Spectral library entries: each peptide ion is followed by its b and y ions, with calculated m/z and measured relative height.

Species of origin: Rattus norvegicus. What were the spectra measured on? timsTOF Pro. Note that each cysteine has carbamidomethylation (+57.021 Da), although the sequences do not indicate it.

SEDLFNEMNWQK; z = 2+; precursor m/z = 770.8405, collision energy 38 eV
217.08 313 b2
275.17 398 y2
332.11 999 b3
445.19 558 b4
461.25 784 y3
575.29 380 y4
592.26 490 b5
706.30 172 b6
706.33 147 y5
835.35 257 b7
835.38 545 y6
949.42 398 y7
966.39 355 b8
1080.43 294 b9
1096.49 380 y8
1209.57 276 y9
1324.60 61 y10

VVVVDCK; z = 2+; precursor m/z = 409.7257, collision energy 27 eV
307.14 573 y2
422.17 486 y3
521.24 449 y4
620.31 999 y5
719.38 316 y6

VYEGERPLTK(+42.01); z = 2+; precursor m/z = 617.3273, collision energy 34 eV
263.14 142 b2
290.17 459 y2
392.18 513 b3
500.31 668 y4
578.25 965 b5
656.41 513 y5
734.35 554 b6
785.45 661 y6
831.40 405 b7
842.47 999 y7
944.48 432 b8
971.52 864 y8
1045.53 439 b9
1134.58 344 y9

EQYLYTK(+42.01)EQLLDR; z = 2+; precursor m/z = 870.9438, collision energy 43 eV
258.11 614 b2
290.15 295 y2
403.23 512 y3
421.17 999 b3
516.31 650 y4
534.26 777 b4
644.37 343 y5
697.32 415 b5
773.42 451 y6
798.37 60 b6
943.52 253 y7
1044.57 470 y8
1097.52 307 b8
1207.63 277 y9
1320.72 60 y10
1483.78 126 y11

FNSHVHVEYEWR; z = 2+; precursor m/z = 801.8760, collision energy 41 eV
262.12 999 b2
349.15 387 b3
486.21 576 b4
722.34 702 b6
782.35 747 y5
821.41 81 b7
881.42 486 y6
1018.47 495 y7
1117.54 369 y8
1242.55 324 b10

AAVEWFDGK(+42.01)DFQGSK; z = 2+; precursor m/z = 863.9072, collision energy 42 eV
234.14 348 y2
242.15 635 b3
291.17 423 y3
371.19 782 b4
419.22 315 y4
557.27 999 b5
566.29 348 y5
681.32 434 y6
704.34 179 b6
819.37 771 b7
851.43 233 y7
908.45 353 y8
1023.47 478 y9
1046.49 337 b9
1161.52 212 b10
1170.54 646 y10
1356.62 380 y11

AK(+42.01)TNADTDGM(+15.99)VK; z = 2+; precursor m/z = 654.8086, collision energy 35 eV
242.15 321 b2
246.18 40 y2
343.20 222 b3
393.22 30 y3
450.24 157 y4
457.24 138 b4
528.28 195 b5
565.27 152 y5
643.30 62 b6
666.31 281 y6
744.35 17 b7
781.34 429 y7
852.38 361 y8
859.38 40 b8
916.40 26 b9
966.42 550 y9
1063.44 46 b10
1067.47 999 y10
1162.50 19 b11
1237.57 23 y11

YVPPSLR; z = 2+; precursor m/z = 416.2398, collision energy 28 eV
263.14 328 b2
375.24 497 y3
472.29 840 y4
569.34 999 y5
668.41 229 y6

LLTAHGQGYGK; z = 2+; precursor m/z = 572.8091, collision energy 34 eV
204.13 426 y2
227.18 539 b2
328.22 646 b3
367.20 486 y3
399.26 779 b4
552.28 526 y5
609.30 999 y6
721.40 500 b7
746.36 639 y7
778.42 213 b8
817.40 193 y8
918.44 846 y9
941.48 513 b9

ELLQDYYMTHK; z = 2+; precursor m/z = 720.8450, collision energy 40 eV
243.13 897 b2
284.17 532 y2
356.22 547 b3
385.22 787 y3
516.26 999 y4
679.32 532 y5
762.37 525 b6
842.39 583 y6
957.41 554 y7
1056.47 365 b8
1085.47 416 y8
1198.56 912 y9
1311.64 408 y10

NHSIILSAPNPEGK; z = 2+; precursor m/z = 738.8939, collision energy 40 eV
252.11 649 b2
339.14 846 b3
430.23 481 y4
452.23 299 b4
565.31 999 b5
641.33 430 y6
678.39 226 b6
712.36 66 y7
799.39 525 y8
836.46 226 b8
912.48 408 y9
1025.56 80 y10
1047.56 168 b10
1138.65 605 y11
1225.68 401 y12

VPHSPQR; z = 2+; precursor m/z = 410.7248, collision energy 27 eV
334.19 438 b3
400.23 691 y3
487.26 999 y4
624.32 506 y5
721.37 410 y6

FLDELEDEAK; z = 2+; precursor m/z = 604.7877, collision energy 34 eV
218.15 205 y2
261.16 90 b2
347.19 162 y3
376.19 343 b3
462.22 117 y4
505.23 72 b4
591.26 497 y5
618.31 92 b5
704.35 279 y6
833.39 275 y7
862.38 127 b7
948.42 999 y8
991.43 103 b8
1061.50 214 y9

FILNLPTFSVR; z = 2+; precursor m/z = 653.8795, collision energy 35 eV
261.16 88 b2
274.19 23 y2
361.22 17 y3
374.24 50 b3
488.29 127 b4
508.29 28 y4
601.37 79 b5
609.34 99 y5
698.42 3 b6
706.39 999 y6
799.47 2 b7
819.47 134 y7
933.52 297 y8
946.54 2 b8
1046.60 180 y9
1132.64 12 b10
1159.68 12 y10